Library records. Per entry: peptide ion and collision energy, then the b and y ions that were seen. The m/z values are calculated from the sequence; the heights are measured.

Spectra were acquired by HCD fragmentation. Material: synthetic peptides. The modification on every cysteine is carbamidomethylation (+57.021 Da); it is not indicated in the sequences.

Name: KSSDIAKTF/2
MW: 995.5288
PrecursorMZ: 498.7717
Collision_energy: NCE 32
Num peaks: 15
166.086 53 y1
216.134 13 b2
267.134 100 y2
395.229 39 y3
416.232 37 b8++
418.193 26 b4
466.266 22 y4
531.277 24 b5
579.350 16 y5
602.314 54 b6
694.377 8 y6
730.409 87 b7
781.409 22 y7
831.457 5 b8
868.441 52 y8

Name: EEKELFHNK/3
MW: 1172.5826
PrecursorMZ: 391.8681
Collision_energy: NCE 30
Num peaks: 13
147.113 38 y1
199.611 38 y3++
261.156 70 y2
273.145 20 y4++
329.687 7 y5++
394.208 4 y6++
398.215 100 y3
458.256 14 y7++
514.246 35 b8++
516.230 7 b4
545.283 55 y4
658.367 7 y5
787.410 6 y6

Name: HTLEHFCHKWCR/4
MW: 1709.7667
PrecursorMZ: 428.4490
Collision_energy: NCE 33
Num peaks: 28
175.119 23 y1
239.114 33 b2
309.653 10 b5++
325.166 7 y4++
335.150 29 y2
352.198 8 b3
383.188 2 b6++
393.695 17 y5++
397.522 9 b9+++
410.852 12 y8+++
453.866 3 y9+++
459.549 1 b10+++
473.710 15 y6++
481.241 29 b4
521.229 100 y3
525.243 3 y11+++
531.732 2 b8++
547.245 27 y7++
595.780 1 b9++
615.774 13 y8++
618.299 9 b5
649.324 33 y4
680.295 7 y9++
765.368 3 b6
786.383 11 y5
925.398 3 b7
946.413 6 y6
1093.482 4 y7

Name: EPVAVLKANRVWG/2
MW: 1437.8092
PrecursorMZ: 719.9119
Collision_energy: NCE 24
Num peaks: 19
227.103 6 b2
262.119 13 y2
397.208 23 b4
496.277 35 b5
539.822 8 b10++
557.330 23 y10++
589.356 62 b11++
606.864 22 y11++
609.361 39 b6
631.331 27 y5
655.391 96 y12++
682.396 52 b12++
702.368 100 y6
737.456 10 b7
830.463 74 y7
943.547 91 y8
1042.616 33 y9
1113.653 31 y10
1212.721 9 y11

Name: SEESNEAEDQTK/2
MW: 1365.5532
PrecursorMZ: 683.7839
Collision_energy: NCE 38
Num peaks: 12
147.113 15 y1
217.082 100 b2
248.160 24 y2
346.124 18 b3
376.219 20 y3
491.246 32 y4
620.289 31 y5
691.326 58 y6
820.368 22 y7
934.411 24 y8
1021.443 39 y9
1150.486 16 y10

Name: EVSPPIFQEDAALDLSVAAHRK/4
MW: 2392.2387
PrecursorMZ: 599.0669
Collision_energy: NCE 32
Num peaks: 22
147.113 11 y1
229.118 20 b2
291.677 9 y5++
303.214 10 y2
384.727 5 y7++
440.273 23 y3
441.269 18 y8++
498.783 20 y9++
511.310 25 y4
555.325 36 y10++
582.347 37 y5
590.844 70 y11++
626.362 62 y12++
681.415 22 y6
683.875 100 y13++
748.397 72 y14++
768.448 47 y7
881.532 23 y8
898.467 7 b8
996.559 39 y9
1109.643 15 y10
1180.680 11 y11

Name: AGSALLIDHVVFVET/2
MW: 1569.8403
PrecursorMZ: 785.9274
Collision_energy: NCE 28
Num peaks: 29
120.066 17 y1
129.066 1 b2
216.098 6 b3
249.108 51 y2
287.135 12 b4
348.177 16 y3
400.219 21 b5
439.740 5 b9++
489.274 16 b10++
513.303 15 b6
538.809 24 b11++
594.313 1 y5
612.343 26 b12++
626.387 5 b7
661.877 5 b13++
693.382 1 y6
726.398 2 b14++
741.414 4 b8
830.441 1 y7
878.473 13 b9
945.468 3 y8
977.541 42 b10
1058.552 8 y9
1076.610 100 b11
1171.636 7 y10
1223.678 88 b12
1284.720 3 y11
1322.747 55 b13
1451.789 5 b14

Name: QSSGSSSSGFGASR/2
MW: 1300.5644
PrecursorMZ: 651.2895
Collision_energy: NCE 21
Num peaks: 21
175.119 10 y1
216.098 57 b2
262.151 48 y2
303.130 13 b3
333.188 15 y3
360.151 7 b4
390.210 74 y4
447.183 10 b5
471.717 12 y10++
500.228 8 y11++
537.278 21 y5
543.744 35 y12++
594.299 88 y6
681.331 100 y7
768.363 95 y8
855.396 93 y9
912.369 8 b10
942.428 30 y10
999.449 41 y11
1086.481 81 y12
1173.513 14 y13

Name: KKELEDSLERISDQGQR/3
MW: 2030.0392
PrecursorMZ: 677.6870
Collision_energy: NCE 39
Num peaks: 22
129.102 100 b2++
175.119 47 y1
257.197 9 b2
303.178 4 y2
360.199 7 y3
386.240 4 b3
480.254 16 y8++
488.258 94 y4
499.324 1 b4
544.776 1 y9++
603.284 6 y5
644.834 66 y11++
690.317 19 y6
702.347 18 y12++
743.393 1 b6
766.869 17 y13++
772.402 3 b13++
803.401 16 y7
823.411 34 y14++
830.425 1 b7
887.932 50 y15++
951.979 26 y16++

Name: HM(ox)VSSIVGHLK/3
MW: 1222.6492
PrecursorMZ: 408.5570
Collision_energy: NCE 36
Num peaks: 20
143.054 1 b2++
147.113 16 y1
199.132 3 y3++
227.642 3 y4++
236.105 7 b4++
260.197 40 y2
277.176 7 y5++
285.102 100 b2
336.163 2 b6++
384.170 43 b3
397.256 31 y3
454.277 93 y4
471.202 21 b4
553.346 87 y5
558.234 44 b5
666.430 7 y6
671.318 7 b6
753.462 4 y7
827.408 1 b8
840.494 2 y8